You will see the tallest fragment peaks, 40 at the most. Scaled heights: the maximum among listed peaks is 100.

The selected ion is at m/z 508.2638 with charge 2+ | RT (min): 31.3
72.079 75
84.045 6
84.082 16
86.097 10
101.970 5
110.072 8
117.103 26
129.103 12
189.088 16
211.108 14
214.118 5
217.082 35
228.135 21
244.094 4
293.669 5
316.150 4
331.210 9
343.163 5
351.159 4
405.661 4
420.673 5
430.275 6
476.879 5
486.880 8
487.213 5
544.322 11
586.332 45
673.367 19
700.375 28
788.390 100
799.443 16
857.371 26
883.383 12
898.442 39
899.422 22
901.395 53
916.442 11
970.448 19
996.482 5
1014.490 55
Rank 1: VQDENVRGV
Match probability: 0.99
Formula: C41H70N14O16; Calculated mass: 1014.5094 Da; Precursor error: +3.6 ppm; Cleavages seen: 7 of 8; Protein match: Phosphatidylglycerophosphatase and protein-tyrosine phosphatase 1 (PTPMT1, Q8WUK0); Stretches of unproven order: R7-G8
Marked peaks: 72.079 [V immonium], 84.045 [E-H2O immonium], 211.108 [b2-NH3], 214.118 [NV internal], 228.135 [b2], 244.094 [QD internal], 331.210 [y3], 343.163 [b3], 430.275 [y4], 544.322 [y5], 673.367 [y6], 788.390 [y7], 898.442 [b8], 899.422 [y8-NH3], 916.442 [y8]

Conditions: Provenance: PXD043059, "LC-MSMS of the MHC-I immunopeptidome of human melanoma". Organism: Homo sapiens. Experimental condition: extract: MHC class I immunoprecipitated peptides. Digestion: none; peptides measured without protease treatment. The mass spectrometer was orbitrap.